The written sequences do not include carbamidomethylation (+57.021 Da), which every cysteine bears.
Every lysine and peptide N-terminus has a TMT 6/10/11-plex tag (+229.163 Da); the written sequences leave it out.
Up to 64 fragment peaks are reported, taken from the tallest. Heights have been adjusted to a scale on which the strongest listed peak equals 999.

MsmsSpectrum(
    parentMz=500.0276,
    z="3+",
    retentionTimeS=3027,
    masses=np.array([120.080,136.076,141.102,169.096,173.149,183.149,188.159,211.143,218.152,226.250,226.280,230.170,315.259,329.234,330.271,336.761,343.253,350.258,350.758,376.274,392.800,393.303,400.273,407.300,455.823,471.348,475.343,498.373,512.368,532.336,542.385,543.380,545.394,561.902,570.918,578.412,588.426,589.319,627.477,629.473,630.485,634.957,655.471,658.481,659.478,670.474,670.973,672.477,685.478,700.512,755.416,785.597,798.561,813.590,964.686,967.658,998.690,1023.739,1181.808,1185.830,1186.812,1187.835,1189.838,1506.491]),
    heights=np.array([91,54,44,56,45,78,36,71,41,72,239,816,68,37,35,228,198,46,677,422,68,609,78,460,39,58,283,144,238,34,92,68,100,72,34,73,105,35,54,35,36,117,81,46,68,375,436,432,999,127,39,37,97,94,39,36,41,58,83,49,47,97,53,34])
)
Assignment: LKIPLVK
Certainty: 0.99
Alternative assignments: none in contention
Modifications: only the fixed ones
Elemental formula: C64[13C]12H135N12[15N]3O14
Calculated monoisotopic mass: 1497.0627 Da
Error: -1.1 ppm
Taxon: Homo sapiens
Assigned peaks:
y4	685.478
tag ion	230.170
b2++	350.758
b3++	407.300
y1	376.274
y2	475.343
b5++	512.368
b1	343.253
b2	700.512
y3	588.426
y5	798.561
b3	813.590
IP-CO internal	183.149
y6++	578.412
b6++	561.902
IP internal	211.143
a1	315.259
b5	1023.739
KI internal	471.348
b4++	455.823
a3	785.597

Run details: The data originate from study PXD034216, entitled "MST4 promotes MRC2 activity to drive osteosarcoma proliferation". The origin of the sample is Homo sapiens. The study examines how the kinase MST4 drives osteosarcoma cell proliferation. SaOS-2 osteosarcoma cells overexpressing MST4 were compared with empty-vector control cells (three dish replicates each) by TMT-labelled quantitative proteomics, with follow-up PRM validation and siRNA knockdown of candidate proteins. The sample: strain: SaOS-2; material: osteosarcoma cells; tmt mix: MST4 overexpression and empty vector control, three replicates each. Peptides were generated by digestion with trypsin. The instrument was Orbitrap Fusion, and the fragmentation method was HCD.